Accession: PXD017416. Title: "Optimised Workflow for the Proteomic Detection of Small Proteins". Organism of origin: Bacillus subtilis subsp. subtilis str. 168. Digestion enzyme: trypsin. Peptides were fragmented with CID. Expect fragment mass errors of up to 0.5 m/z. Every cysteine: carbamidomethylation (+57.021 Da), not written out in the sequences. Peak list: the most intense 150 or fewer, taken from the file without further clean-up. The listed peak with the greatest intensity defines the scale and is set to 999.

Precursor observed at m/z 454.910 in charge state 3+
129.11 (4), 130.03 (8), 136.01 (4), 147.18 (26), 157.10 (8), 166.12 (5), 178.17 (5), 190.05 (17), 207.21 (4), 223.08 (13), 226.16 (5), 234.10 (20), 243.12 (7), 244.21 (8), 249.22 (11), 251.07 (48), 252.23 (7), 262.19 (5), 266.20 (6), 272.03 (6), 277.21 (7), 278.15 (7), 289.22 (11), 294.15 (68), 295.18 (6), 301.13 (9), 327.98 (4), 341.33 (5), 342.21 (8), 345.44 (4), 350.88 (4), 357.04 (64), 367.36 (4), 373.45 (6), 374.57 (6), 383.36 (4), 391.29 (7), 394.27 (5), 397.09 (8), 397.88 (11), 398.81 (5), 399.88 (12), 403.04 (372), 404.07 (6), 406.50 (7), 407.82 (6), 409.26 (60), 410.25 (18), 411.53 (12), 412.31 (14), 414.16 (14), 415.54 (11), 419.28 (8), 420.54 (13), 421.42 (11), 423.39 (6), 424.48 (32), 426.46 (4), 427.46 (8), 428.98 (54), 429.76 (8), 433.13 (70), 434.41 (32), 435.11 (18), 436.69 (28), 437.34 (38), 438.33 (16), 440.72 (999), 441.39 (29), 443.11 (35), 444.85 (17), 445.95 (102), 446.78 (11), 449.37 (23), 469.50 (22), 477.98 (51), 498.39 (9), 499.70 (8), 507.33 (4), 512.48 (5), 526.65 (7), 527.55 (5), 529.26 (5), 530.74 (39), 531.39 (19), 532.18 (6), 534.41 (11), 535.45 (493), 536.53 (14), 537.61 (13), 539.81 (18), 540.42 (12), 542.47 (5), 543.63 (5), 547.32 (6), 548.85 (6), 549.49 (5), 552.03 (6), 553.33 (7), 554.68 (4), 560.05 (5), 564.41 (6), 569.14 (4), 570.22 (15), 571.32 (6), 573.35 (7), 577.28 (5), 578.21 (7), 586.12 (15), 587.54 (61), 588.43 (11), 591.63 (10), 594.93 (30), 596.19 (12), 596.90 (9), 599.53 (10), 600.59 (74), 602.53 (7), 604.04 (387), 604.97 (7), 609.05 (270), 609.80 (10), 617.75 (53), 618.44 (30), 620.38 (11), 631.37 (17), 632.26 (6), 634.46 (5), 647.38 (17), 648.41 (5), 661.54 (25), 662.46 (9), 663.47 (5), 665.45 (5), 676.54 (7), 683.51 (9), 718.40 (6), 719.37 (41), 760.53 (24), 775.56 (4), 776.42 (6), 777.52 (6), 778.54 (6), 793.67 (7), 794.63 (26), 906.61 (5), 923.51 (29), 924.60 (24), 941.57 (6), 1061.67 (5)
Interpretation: [Carbamyl]-LHYIIRDFDK (fairly high, 85%)
Modified residues: carbamylation on the N-terminus
Monoisotopic mass: 1361.7092 Da
Bonds covered: 4 of 9
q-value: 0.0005
Order not fixed by the main ion series: Y3-D7, F8-D9
Peak identities:
- 535.45: y8++
- 604.04: y9++
- 403.04: y9+++
- 609.05: b9++
- 294.15: b2+
- 409.26: y3+
- 477.98: b7++
- 594.93: y9-H2O++
- 147.18: y1+
- 410.25: y3+ isotope